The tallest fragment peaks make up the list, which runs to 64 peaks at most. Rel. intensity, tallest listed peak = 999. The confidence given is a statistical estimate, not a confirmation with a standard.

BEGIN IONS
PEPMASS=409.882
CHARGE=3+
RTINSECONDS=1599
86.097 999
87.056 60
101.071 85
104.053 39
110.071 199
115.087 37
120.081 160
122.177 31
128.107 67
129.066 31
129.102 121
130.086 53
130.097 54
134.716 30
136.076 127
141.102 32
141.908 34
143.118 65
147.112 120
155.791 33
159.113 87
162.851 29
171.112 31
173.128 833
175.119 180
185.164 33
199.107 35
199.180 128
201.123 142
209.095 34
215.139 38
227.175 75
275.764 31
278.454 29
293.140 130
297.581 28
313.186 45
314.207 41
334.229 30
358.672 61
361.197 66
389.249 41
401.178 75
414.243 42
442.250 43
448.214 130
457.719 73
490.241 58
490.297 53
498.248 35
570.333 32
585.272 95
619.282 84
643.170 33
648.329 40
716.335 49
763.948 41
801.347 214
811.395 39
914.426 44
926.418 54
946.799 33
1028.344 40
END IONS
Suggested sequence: SIIISEHGTDR, probability 0.99
Mods: none; Molecular formula: C51H86N16O19; Monoisotopic mass: 1226.6255 Da; Backbone bonds with an ion: 6 of 10; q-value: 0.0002; Protein: Inositol-1-monophosphatase (LOC115570187, A0A671WEN1); Location: 160-170; Precursor neutral mass: 1226.624 Da; Residues the ladder does not order: S1-I2, S5-E6, G8-D10
Ion assignments:
L/I immonium 86.097
H immonium 110.071
a2+ 173.128
y1+ 175.119
internal II-CO 199.180
b2+ 201.123
internal II 227.175
y5++ 293.140
b3+ 314.207
y7++ 401.178
y4+ 448.214
y8++ 457.719
y5+ 585.272
y7+ 801.347
y8+ 914.426

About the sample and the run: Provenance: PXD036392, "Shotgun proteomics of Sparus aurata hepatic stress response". Derived from Sparus aurata. Recorded for this sample: material: liver; trial: hypoxia; time: 48 h. Protease: trypsin. Acquisition was done on Q Exactive.